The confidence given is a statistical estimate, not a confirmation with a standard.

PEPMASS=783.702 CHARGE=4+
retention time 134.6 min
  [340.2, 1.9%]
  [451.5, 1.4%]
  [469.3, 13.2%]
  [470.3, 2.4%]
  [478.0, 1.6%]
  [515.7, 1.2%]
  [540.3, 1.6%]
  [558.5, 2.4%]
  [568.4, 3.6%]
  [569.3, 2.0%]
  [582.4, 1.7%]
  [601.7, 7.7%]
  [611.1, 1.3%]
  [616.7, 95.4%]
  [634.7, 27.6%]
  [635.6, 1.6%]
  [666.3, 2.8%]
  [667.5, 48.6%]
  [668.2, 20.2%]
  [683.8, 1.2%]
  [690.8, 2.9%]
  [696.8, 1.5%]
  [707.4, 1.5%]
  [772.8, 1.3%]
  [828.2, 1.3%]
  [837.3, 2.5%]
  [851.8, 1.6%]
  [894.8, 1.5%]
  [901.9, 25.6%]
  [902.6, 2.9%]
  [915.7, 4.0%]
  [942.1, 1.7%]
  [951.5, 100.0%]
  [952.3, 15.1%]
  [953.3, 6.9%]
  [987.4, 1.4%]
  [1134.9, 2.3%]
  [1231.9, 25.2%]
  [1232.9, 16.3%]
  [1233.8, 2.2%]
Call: (+304.21)-LK(+304.21)AELGIPLEEVPPEEINYLTR
Est. probability: 90%
Runners-up: none
Explained intensity: 70%; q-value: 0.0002; Source protein: Isopentenyl-diphosphate Delta-isomerase 1 (IDI1, Q13907); Neutral mass: 3130.779 Da
Fragment matches:
ion	m/z
b12²⁺	951.5
y10²⁺	616.7
b7²⁺	667.5
b11²⁺	901.9
y10	1231.9
y10 M+1	1232.9
y11²⁺	666.3
b10²⁺	837.3
y9	1134.9

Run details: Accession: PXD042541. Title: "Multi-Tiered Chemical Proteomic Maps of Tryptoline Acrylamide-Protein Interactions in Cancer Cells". The origin of the sample is Homo sapiens. Experimental condition: strain: Ramos; material: cells. The proteins were cleaved with trypsin. The experiment used CID for fragmentation. The fragment scans are low resolution (about ±0.5 m/z).